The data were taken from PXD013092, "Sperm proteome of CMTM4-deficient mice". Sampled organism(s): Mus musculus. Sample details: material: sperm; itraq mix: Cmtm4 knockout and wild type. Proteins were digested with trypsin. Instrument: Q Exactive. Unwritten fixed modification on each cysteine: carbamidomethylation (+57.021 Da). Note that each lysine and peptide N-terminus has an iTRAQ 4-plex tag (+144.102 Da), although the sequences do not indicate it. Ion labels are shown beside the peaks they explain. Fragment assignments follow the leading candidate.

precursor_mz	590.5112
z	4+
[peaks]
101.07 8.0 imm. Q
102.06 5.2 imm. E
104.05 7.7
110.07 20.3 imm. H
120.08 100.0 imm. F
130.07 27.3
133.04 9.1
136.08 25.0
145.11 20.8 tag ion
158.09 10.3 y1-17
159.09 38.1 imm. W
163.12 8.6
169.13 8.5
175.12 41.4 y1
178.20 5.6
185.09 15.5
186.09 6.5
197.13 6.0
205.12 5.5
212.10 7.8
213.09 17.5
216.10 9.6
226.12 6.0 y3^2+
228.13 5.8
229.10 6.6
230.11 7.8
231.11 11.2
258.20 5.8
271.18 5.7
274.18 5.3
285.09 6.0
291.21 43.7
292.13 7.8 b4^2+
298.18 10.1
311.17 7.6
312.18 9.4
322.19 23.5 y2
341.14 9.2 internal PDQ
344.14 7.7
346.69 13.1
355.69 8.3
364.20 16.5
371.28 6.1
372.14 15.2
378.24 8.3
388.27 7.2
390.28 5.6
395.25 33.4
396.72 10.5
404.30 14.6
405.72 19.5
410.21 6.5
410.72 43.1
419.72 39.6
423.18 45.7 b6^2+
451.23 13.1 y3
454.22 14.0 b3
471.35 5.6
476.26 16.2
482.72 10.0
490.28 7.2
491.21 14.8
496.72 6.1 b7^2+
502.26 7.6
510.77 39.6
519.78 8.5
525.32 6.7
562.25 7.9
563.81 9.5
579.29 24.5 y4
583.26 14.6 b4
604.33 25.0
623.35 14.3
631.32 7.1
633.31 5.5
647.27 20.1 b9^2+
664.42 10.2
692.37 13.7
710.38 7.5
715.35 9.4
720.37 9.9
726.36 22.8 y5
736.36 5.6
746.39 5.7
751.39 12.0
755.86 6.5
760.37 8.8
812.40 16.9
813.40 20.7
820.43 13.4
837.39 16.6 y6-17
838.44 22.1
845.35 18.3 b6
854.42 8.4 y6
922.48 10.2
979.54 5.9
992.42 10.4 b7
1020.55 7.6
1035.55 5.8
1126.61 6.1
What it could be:
  N[Deamidated]GHEFDFWDPDQFQEFR	98%
Calculated mass: 2358.0100 Da
Error: +2.4 ppm
Matched intensity: 35%
Cleavages seen: 11 of 16
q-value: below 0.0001
Protein match: RIB43A-like with coiled-coils protein 1 (Ribc1, Q9D0B8)
Taxon: Mus musculus
Measured neutral mass: 2358.016 Da
Order not fixed by the main ion series: N1-H3, F5-D6, W8-D9, P10-D11